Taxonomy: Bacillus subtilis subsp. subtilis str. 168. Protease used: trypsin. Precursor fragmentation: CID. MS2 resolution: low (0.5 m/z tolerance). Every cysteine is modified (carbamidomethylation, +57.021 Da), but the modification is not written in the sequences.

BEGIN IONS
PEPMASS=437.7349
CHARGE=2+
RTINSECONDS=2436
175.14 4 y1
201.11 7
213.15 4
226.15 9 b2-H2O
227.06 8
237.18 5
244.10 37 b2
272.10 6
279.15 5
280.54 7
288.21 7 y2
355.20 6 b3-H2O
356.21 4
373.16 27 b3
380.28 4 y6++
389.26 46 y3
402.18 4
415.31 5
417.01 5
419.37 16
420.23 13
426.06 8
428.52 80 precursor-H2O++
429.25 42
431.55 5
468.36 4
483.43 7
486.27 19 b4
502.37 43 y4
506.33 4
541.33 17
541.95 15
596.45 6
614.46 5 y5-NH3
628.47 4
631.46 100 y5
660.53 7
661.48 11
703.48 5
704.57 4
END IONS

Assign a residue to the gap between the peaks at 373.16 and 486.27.
The step is 113.11; leucine or isoleucine (L/I) has residue mass 113.08 and matches it.

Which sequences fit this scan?
- DQEITIR: 0.99